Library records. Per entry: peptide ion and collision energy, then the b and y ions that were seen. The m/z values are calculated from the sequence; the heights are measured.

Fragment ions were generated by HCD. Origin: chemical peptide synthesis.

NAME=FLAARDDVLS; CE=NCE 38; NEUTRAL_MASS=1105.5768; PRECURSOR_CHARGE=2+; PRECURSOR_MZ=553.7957
* 106.050 (rel. 14) y1
* 219.134 (rel. 24) y2
* 261.160 (rel. 17) b2
* 332.197 (rel. 2) b3
* 395.198 (rel. 3) b7^2
* 559.335 (rel. 2) b5
* 674.362 (rel. 2) b6
* 704.357 (rel. 2) y6
* 775.394 (rel. 8) y7
* 789.389 (rel. 100) b7
* 846.432 (rel. 47) y8
* 888.457 (rel. 53) b8
* 959.516 (rel. 6) y9
* 1001.541 (rel. 5) b9
//

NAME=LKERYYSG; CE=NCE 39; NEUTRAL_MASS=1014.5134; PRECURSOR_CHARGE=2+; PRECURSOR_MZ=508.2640
* 163.071 (rel. 30) y2
* 242.186 (rel. 5) b2
* 264.169 (rel. 1) b4^2
* 326.135 (rel. 3) y3
* 345.700 (rel. 3) b5^2
* 371.229 (rel. 3) b3
* 427.232 (rel. 3) b6^2
* 451.722 (rel. 20) y7^2
* 527.330 (rel. 10) b4
* 645.299 (rel. 20) y5
* 690.393 (rel. 5) b5
* 774.342 (rel. 100) y6
* 853.457 (rel. 5) b6
* 902.437 (rel. 44) y7
//

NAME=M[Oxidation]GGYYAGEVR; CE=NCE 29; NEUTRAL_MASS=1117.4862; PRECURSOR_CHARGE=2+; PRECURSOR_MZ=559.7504
* 175.119 (rel. 10) y1
* 205.064 (rel. 52) b2
* 262.086 (rel. 32) b3
* 274.187 (rel. 26) y2
* 347.680 (rel. 3) y6^2
* 403.230 (rel. 3) y3
* 425.149 (rel. 16) b4
* 460.251 (rel. 51) y4
* 531.289 (rel. 85) y5
* 588.212 (rel. 5) b5
* 659.249 (rel. 2) b6
* 694.352 (rel. 100) y6
* 857.415 (rel. 46) y7
* 914.437 (rel. 43) y8
* 971.458 (rel. 42) y9
//

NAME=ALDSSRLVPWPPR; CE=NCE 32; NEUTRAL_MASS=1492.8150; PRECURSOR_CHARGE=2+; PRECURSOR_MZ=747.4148
* 175.119 (rel. 29) y1
* 185.128 (rel. 6) b2
* 272.172 (rel. 5) y2
* 369.224 (rel. 22) y3
* 470.267 (rel. 6) b9^2
* 554.325 (rel. 6) y9^2
* 597.841 (rel. 100) y10^2
* 611.833 (rel. 7) b11^2
* 630.321 (rel. 12) b6
* 652.357 (rel. 50) y5
* 655.354 (rel. 6) y11^2
* 751.425 (rel. 9) y6
* 842.473 (rel. 22) b8
* 864.509 (rel. 17) y7
* 1125.605 (rel. 39) b10
//

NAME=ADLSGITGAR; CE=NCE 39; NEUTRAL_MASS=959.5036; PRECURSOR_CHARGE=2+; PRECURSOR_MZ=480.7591
* 175.119 (rel. 21) y1
* 187.071 (rel. 18) b2
* 246.156 (rel. 2) y2
* 300.155 (rel. 4) b3
* 303.178 (rel. 12) y3
* 404.225 (rel. 38) y4
* 517.309 (rel. 12) y5
* 557.293 (rel. 3) b6
* 574.331 (rel. 66) y6
* 661.363 (rel. 100) y7
* 774.447 (rel. 16) y8
* 889.474 (rel. 4) y9
//

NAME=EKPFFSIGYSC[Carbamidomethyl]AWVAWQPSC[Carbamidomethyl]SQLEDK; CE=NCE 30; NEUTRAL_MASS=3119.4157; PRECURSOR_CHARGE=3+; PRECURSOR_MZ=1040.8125
* 147.113 (rel. 2) y1
* 262.140 (rel. 5) y2
* 391.182 (rel. 3) y3
* 504.266 (rel. 5) y4
* 532.240 (rel. 10) y9^2
* 632.325 (rel. 3) y5
* 649.334 (rel. 4) b5
* 719.357 (rel. 6) y6
* 774.362 (rel. 2) y13^2
* 787.361 (rel. 4) b13^2
* 836.895 (rel. 1) b14^2
* 872.414 (rel. 2) b15^2
* 879.388 (rel. 5) y7
* 966.420 (rel. 7) y8
* 1063.472 (rel. 100) y9
* 1069.535 (rel. 2) b9
* 1191.531 (rel. 8) y10
* 1316.598 (rel. 3) b11
* 1377.610 (rel. 10) y11
* 1387.635 (rel. 7) b12
* 1448.647 (rel. 11) y12
* 1573.714 (rel. 3) b13
* 1743.820 (rel. 2) b15
//

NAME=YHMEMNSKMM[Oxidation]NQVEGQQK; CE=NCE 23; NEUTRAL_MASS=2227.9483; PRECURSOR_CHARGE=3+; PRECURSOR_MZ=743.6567
* 147.113 (rel. 3) y1
* 275.171 (rel. 3) y2
* 301.130 (rel. 65) b2
* 432.170 (rel. 5) b3
* 460.251 (rel. 8) y4
* 511.215 (rel. 2) b8^2
* 561.213 (rel. 3) b4
* 589.294 (rel. 13) y5
* 650.253 (rel. 11) b10^2
* 688.362 (rel. 14) y6
* 707.275 (rel. 8) b11^2
* 771.304 (rel. 15) b12^2
* 816.421 (rel. 7) y7
* 820.838 (rel. 15) b13^2
* 885.359 (rel. 14) b14^2
* 899.400 (rel. 14) y15^2
* 930.464 (rel. 8) y8
* 964.920 (rel. 100) y16^2
//

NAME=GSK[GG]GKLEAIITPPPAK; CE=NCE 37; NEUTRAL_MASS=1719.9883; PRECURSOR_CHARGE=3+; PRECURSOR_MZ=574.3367
* 145.061 (rel. 2) b2
* 147.113 (rel. 12) y1
* 218.150 (rel. 5) y2
* 255.158 (rel. 6) y5^2
* 315.203 (rel. 22) y3
* 343.203 (rel. 2) b6^2
* 407.725 (rel. 2) b7^2
* 412.255 (rel. 74) y4
* 443.243 (rel. 4) b8^2
* 499.785 (rel. 2) b9^2
* 509.308 (rel. 100) y5
* 572.315 (rel. 7) b5
* 610.356 (rel. 35) y6
* 685.399 (rel. 9) b6
* 723.440 (rel. 11) y7
* 814.442 (rel. 8) b7
* 836.524 (rel. 3) y8
* 885.479 (rel. 18) b8
* 907.561 (rel. 3) y9
* 998.563 (rel. 14) b9
//

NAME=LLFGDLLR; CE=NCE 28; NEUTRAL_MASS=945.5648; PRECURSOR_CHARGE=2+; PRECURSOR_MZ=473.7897
* 175.119 (rel. 2) y1
* 227.175 (rel. 25) b2
* 360.706 (rel. 8) y6^2
* 401.287 (rel. 4) y3
* 417.248 (rel. 2) y7^2
* 516.314 (rel. 4) y4
* 573.336 (rel. 24) y5
* 720.404 (rel. 100) y6
* 833.488 (rel. 9) y7
//

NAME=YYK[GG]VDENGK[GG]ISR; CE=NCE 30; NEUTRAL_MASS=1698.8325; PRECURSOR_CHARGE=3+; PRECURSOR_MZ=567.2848
* 175.119 (rel. 21) y1
* 262.151 (rel. 58) y2
* 309.190 (rel. 17) y4^2
* 327.134 (rel. 19) b2
* 337.701 (rel. 18) y5^2
* 375.235 (rel. 100) y3
* 392.187 (rel. 2) b5^2
* 394.722 (rel. 10) y6^2
* 456.709 (rel. 2) b6^2
* 459.244 (rel. 5) y7^2
* 516.757 (rel. 8) y8^2
* 566.291 (rel. 13) y9^2
* 569.272 (rel. 38) b3
* 617.373 (rel. 23) y4
* 663.310 (rel. 2) b9^2
* 668.340 (rel. 10) b4
* 674.394 (rel. 58) y5
* 687.360 (rel. 80) y10^2
* 768.892 (rel. 30) y11^2
* 783.367 (rel. 10) b5
* 788.437 (rel. 26) y6
* 912.410 (rel. 8) b6
* 917.480 (rel. 14) y7
* 1026.453 (rel. 2) b7
* 1032.507 (rel. 37) y8
* 1083.474 (rel. 4) b8
* 1131.575 (rel. 16) y9
//

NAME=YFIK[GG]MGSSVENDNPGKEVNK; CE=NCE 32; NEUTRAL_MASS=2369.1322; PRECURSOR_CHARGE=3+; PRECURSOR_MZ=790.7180
* 147.113 (rel. 25) y1
* 261.156 (rel. 41) y2
* 311.139 (rel. 100) b2
* 360.224 (rel. 10) y3
* 386.222 (rel. 12) y7^2
* 443.243 (rel. 8) y8^2
* 489.267 (rel. 24) y4
* 666.361 (rel. 12) b4
* 674.383 (rel. 15) y6
* 715.350 (rel. 10) y13^2
* 771.436 (rel. 71) y7
* 787.376 (rel. 29) y15^2
* 797.401 (rel. 9) b5
* 852.896 (rel. 45) y16^2
* 854.423 (rel. 15) b6
* 885.479 (rel. 16) y8
* 973.965 (rel. 34) y17^2
* 1000.506 (rel. 15) y9
* 1030.507 (rel. 17) y18^2
* 1114.549 (rel. 23) y10
* 1243.591 (rel. 22) y11
//